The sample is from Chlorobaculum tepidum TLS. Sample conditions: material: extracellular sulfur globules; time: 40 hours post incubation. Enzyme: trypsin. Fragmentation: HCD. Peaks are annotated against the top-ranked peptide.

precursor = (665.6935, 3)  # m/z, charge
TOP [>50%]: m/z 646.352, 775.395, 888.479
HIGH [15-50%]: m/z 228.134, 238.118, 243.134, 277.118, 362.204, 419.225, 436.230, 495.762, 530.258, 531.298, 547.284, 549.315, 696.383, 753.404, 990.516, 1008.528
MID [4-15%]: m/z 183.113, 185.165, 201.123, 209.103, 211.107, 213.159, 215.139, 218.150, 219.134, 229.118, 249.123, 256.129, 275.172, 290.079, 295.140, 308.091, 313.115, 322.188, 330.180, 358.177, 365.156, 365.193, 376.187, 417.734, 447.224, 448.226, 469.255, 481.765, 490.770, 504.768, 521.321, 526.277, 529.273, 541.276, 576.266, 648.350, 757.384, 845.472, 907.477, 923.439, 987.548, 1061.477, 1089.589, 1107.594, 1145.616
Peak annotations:
  218.15 y2
  275.17 y3
  362.20 y4
  419.23 y5
  547.28 y6
  646.35 y7
  775.40 y8
  888.48 y9
  987.55 y10
  1145.62 y12
  228.13 b2
  365.19 b3
  436.23 b4
  549.32 b5
  696.38 b6
  753.40 b7
  907.48 b9
  1008.53 b10
  504.77 b10++
  1107.59 b11
  201.12 y2-NH3
  529.27 y6-H2O
  530.26 y6-NH3
  757.38 y8-H2O
  211.11 b2-NH3
  990.52 b10-H2O
  495.76 b10-H2O++
  1089.59 b11-H2O
  521.32 a5
  185.17 internal-VL-CO
  209.10 internal-HA
  213.16 internal-VL
  215.14 internal-LE-CO
  229.12 internal-EV
  238.12 internal-PGT-H2O
  243.13 internal-LE
  256.13 internal-PGT
  322.19 internal-HAI
  469.26 internal-HAIF
Best match: VQHAIFGPGTVLEVQGSGAK
How sure: 0.99
Modified residues: none
Molecular formula: C89H143N25O27
Calculated monoisotopic mass: 1994.0585 Da
Error: +0.1 ppm
Share of listed intensity explained: 79%
From protein: DNA 3'-5' helicase (uvrD, Q8KFI3)
Position in protein: 715-734
Measured neutral mass: 1994.059 Da
Residues whose order the peaks leave open: V1-Q2, A19-K20